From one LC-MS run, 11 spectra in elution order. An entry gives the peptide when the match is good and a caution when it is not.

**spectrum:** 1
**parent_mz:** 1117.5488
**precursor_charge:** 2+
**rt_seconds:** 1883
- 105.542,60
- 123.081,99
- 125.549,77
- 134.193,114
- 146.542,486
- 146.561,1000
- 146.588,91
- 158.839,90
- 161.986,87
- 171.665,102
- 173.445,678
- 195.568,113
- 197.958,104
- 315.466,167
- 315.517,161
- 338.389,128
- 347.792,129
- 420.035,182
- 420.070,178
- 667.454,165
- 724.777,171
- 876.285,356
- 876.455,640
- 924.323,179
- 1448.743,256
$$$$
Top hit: unassigned

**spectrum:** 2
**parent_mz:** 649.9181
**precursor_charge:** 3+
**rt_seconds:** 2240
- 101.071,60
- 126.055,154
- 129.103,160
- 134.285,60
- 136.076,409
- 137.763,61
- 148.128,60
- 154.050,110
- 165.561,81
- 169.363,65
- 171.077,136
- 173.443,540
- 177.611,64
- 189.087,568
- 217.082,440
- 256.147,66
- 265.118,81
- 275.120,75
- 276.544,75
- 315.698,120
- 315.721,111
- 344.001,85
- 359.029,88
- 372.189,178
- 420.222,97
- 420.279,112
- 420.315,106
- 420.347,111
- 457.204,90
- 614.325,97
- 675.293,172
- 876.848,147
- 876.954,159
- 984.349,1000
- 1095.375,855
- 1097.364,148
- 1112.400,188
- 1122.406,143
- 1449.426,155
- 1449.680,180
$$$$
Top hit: not identified

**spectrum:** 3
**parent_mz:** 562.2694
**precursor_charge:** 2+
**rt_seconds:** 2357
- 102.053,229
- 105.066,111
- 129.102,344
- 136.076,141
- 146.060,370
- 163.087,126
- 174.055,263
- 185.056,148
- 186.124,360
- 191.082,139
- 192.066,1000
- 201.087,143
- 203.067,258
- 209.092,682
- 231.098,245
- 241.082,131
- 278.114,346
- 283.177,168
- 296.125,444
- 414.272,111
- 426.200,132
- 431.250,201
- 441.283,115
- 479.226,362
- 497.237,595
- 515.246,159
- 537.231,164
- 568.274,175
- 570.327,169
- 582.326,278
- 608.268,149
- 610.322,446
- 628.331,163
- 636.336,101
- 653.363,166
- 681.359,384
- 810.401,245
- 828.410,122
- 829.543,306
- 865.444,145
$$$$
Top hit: not identified

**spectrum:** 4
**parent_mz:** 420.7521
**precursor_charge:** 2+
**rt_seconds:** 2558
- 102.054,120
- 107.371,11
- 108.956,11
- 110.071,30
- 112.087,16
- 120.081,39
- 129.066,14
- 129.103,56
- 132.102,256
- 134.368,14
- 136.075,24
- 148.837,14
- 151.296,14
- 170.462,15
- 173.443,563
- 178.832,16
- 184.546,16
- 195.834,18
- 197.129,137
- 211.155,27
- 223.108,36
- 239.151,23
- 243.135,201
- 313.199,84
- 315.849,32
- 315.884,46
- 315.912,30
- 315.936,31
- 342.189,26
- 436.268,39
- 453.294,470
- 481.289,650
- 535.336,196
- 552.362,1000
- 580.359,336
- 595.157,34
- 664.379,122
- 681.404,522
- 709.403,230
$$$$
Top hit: unassigned

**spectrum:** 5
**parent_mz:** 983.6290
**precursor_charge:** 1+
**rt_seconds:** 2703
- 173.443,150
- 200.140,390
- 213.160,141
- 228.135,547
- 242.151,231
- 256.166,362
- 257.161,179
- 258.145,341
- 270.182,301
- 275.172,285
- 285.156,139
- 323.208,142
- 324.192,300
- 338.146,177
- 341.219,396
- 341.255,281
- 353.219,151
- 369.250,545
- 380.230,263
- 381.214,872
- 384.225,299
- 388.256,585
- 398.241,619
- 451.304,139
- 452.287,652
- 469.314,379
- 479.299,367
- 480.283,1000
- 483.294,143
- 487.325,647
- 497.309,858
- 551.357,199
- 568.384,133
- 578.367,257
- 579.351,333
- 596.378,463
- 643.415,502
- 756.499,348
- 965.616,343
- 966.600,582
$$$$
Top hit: VAVAGVVLAKG, probability 0.99
Bond coverage: 6 of 10; Order taken from the database: V1-V3, A9-G11
Annotation: 497.309: b6 | 487.325: y5 | 398.241: b5 | 388.256: y4 | 966.600: p-NH3 | 228.135: internal VAG | 369.250: internal GVVL | 643.415: y7 | 596.378: b7 | 341.219: b4 | 200.140: internal AK | 469.314: a6 | 479.299: b6-H2O | 256.166: internal GVV | 965.616: p-H2O | 270.182: b3 | 275.172: y3 | 380.230: b5-H2O | 578.367: b7-H2O | 242.151: internal AVA | 257.161: y3-H2O | 213.160: internal VL | 568.384: a7

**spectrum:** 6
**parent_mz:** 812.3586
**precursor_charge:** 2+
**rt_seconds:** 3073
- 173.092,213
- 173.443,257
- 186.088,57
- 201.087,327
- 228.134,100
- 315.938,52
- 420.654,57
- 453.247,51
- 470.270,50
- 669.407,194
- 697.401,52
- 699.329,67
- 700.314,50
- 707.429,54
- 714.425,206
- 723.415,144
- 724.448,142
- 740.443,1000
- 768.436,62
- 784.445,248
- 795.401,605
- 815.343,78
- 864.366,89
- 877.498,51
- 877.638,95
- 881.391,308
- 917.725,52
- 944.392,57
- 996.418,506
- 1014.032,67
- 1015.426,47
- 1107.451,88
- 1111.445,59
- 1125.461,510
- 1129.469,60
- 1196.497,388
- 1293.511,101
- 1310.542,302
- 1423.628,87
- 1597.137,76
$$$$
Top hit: AELNAEDQNRWDY, probability 0.99
Bond coverage: 6 of 12; Order taken from the database: A1-E2, Q8-Y13
Annotation: 1125.461: y8 | 996.418: y7 | 1196.497: y9 | 201.087: b2 | 881.391: y6 | 1310.542: y10 | 173.092: a2 | 1293.511: y10-NH3 | 228.134: internal LN | 864.366: y6-NH3 | 1107.451: y8-H2O | 1423.628: y11 | 186.088: internal NA

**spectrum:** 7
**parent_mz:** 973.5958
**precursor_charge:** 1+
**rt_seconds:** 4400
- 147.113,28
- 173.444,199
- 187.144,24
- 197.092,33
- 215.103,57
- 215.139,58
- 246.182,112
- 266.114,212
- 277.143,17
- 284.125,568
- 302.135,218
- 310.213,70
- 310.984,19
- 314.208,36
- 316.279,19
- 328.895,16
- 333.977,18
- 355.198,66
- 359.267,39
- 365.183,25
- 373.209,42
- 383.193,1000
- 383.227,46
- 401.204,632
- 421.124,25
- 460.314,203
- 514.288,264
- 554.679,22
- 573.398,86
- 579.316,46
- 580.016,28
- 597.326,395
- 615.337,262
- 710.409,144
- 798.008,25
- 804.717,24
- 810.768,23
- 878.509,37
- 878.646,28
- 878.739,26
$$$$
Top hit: DVSVIIKSL, probability 0.80; alternatively LTADLTVKI, probability 0.10
Another sequence also explains some of the peaks.
Annotation, assuming the first: 383.193: b4-H2O | 401.204: b4 | 514.288: b5 | 302.135: b3 | 460.314: y4 | 573.398: y5 | 215.103: b2 | 373.209: a4

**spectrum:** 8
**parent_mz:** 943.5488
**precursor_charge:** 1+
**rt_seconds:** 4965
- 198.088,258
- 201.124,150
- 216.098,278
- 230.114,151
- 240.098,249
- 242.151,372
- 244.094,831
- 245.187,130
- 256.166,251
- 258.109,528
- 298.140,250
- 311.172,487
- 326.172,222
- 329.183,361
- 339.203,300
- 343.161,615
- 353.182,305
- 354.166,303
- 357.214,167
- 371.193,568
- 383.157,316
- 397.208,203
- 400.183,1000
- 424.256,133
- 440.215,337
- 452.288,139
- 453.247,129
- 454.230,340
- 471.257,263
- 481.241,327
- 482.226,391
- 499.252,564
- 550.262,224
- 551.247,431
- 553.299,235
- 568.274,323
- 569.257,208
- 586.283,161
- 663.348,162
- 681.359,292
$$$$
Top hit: NEVGVVTLI, probability 0.95
Bond coverage: 5 of 8; Order taken from the database: N1-E2, V6-T7
Annotation: 400.183: b4 | 244.094: b2 | 343.161: b3 | 499.252: b5 | 482.226: b5-NH3 | 481.241: b5-H2O | 383.157: b4-NH3 | 681.359: b7-H2O | 216.098: a2 | 471.257: a5 | 256.166: internal VGV | 357.214: internal GVVT | 245.187: y2

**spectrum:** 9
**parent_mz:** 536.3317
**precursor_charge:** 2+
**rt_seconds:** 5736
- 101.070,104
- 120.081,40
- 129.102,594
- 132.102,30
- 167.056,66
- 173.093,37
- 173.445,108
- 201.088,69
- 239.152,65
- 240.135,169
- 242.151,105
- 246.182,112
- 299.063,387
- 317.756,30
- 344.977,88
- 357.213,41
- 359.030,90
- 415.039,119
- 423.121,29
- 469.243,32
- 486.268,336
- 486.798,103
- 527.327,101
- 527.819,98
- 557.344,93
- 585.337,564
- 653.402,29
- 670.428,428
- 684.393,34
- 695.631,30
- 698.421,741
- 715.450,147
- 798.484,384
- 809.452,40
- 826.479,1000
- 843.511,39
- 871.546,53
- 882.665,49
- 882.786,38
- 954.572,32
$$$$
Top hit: no peptide assigned

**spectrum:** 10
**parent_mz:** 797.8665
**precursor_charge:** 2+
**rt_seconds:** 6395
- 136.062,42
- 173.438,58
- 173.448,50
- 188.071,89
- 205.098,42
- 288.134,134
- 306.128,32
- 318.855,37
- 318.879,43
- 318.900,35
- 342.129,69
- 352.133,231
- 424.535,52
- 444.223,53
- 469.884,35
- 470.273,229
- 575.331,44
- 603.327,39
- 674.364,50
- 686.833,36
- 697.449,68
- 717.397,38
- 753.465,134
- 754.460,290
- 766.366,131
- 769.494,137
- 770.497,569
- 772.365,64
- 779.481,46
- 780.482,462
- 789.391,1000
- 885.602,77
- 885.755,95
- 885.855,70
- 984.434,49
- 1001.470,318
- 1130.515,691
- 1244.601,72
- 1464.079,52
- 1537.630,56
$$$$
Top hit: REFGIADPDEIM[Oxidation]W, probability 0.99
Bond coverage: 7 of 12; Order taken from the database: R1-I5, P8-D9
Annotation: 789.391: b7 | 1130.515: b10 | 1001.470: b9 | 352.133: y2 | 288.134: y2-CH4SO | 342.129: internal PDE | 772.365: b7-NH3 | 674.364: b6 | 575.331: a5 | 205.098: y1 | 603.327: b5

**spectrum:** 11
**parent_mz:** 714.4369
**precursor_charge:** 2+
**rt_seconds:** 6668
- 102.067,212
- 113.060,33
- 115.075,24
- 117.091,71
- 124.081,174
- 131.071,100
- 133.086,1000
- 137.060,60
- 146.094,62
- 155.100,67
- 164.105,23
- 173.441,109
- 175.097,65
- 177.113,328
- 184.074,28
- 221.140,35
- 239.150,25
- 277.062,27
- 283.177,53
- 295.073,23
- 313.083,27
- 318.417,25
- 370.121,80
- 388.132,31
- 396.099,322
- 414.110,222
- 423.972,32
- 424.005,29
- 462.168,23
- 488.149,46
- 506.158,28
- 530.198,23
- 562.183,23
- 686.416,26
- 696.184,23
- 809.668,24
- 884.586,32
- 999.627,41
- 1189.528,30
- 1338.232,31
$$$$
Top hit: unknown

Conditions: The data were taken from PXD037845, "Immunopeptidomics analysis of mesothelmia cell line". Species: Homo sapiens. Prep note: protease digestion skipped. The instrument was Orbitrap Fusion.